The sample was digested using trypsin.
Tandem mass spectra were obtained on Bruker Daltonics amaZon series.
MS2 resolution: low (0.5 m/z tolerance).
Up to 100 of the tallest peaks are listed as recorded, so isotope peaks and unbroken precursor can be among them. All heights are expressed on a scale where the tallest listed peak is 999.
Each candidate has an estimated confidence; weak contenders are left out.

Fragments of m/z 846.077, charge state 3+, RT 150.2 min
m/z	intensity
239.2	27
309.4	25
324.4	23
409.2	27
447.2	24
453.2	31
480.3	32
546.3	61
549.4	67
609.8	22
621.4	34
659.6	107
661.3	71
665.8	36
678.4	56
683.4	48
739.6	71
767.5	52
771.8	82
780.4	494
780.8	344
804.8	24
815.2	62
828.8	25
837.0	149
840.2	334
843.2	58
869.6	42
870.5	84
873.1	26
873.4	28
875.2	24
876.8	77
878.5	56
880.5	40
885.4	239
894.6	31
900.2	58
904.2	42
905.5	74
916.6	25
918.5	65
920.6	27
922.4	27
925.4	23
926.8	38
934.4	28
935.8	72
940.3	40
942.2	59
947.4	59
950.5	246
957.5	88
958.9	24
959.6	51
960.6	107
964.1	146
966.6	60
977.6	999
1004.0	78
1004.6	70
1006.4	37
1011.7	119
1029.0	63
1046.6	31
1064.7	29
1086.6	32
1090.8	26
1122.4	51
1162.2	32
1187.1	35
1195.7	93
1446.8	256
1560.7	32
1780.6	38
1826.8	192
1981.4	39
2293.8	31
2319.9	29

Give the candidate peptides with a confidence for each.
GC(+57.02)FEEPKPIIFQLPIGTEADFK
Confidence: almost certain
Not ruled out: none found

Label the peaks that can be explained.
ion	m/z
y3	409.2
y4	480.3
y11^2+	609.8
b11^2+	659.6
y12^2+	683.4
y7	767.5
b13-H2O^2+ or b13-NH3^2+	771.8
b13^2+	780.4
prec-H2O^3+	840.2
y8	880.5
b15^2+	885.4
y16-H2O^2+	900.2
y17^2+	957.5
y9-H2O	959.6
y9-NH3	960.6
y9	977.6
b18^2+	1029.0
b19^2+	1064.7
y19^2+	1086.6
y10	1090.8
b20^2+	1122.4
b21^2+	1195.7
b12	1446.8
b16	1826.8

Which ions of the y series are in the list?
y3, y4, y7, y8, y9, y10, y11, y12, y17 and y19.

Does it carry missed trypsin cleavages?
None.

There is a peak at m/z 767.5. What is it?
m/z 767.5 is labelled y7, which refers to the last 7 residues (GTEADFK), charge 1+.

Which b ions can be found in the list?
b11, b12, b13, b15, b16, b18, b19, b20 and b21.